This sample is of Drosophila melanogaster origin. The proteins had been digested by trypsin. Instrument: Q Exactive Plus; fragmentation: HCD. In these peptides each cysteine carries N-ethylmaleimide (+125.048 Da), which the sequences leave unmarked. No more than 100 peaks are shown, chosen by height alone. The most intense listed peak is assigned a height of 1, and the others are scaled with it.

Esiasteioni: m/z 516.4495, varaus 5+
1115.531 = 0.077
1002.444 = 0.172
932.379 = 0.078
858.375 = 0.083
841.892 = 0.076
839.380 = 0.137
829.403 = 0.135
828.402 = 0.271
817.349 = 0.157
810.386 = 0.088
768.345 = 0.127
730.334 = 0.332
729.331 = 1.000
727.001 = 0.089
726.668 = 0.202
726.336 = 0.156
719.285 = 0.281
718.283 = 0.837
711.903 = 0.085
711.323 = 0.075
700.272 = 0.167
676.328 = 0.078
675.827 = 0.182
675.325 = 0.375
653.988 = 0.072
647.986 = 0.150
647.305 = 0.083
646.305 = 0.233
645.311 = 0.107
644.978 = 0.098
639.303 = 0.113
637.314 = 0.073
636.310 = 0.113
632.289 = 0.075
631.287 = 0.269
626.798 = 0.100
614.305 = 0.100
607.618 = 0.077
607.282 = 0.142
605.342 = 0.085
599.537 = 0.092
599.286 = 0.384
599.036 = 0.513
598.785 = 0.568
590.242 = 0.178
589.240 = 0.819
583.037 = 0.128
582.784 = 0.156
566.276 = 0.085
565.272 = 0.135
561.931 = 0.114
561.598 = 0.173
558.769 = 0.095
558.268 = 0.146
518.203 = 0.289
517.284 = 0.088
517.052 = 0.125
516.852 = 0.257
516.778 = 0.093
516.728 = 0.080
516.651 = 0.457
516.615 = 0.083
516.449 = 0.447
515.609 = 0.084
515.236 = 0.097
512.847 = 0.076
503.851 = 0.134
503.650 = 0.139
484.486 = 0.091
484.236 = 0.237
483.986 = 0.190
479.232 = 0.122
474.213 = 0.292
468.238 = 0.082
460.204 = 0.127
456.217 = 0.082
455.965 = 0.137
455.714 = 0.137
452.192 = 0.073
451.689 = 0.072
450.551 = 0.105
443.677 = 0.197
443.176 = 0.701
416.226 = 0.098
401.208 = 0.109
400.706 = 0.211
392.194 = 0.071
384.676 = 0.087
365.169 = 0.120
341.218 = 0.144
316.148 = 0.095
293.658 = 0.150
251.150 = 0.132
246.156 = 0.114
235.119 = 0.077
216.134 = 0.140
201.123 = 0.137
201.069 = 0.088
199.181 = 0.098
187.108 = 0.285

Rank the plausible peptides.
1. SVSKEDIHSM(+15.99)VPHLYAHICDR [almost certain, 99%]

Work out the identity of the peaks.
187.108: b2
316.148: y4²⁺
384.676: y5²⁺
450.551: y10³⁺
460.204: internal SKED
479.232: y19⁵⁺
503.650: p-CH4SO⁵⁺
503.851: p-CH4SO⁵⁺ isotope
512.847: p-H2O⁵⁺
516.449: p⁵⁺
516.651: p⁵⁺ isotope
516.852: p⁵⁺ 2nd isotope
517.052: p⁵⁺ 3rd isotope
518.203: y3
558.268: y8²⁺
558.769: y8²⁺ isotope
561.598: y13³⁺
561.931: y13³⁺ isotope
607.282: y14³⁺
607.618: y14³⁺ isotope
626.798: y9²⁺
631.287: y4
632.289: y4 isotope
644.978: y15³⁺
645.311: p⁴⁺
646.305: b6
647.305: b6 isotope
675.325: y10²⁺
675.827: y10²⁺ isotope
676.328: y10²⁺ 2nd isotope
726.336: y17³⁺
726.668: y17³⁺ isotope
727.001: y17³⁺ 2nd isotope
768.345: y5
839.380: y6
841.892: y13²⁺
1002.444: y7
1115.531: y8
Probable co-eluting peptide: GWRDVDVEDCAR/3 at m/z 515.90, with y2 246.156, y3 474.213, b4 515.236, y4 589.240, b5 614.305, y5 718.283, b6 729.331, y6 817.349, b7 828.402, y7 932.379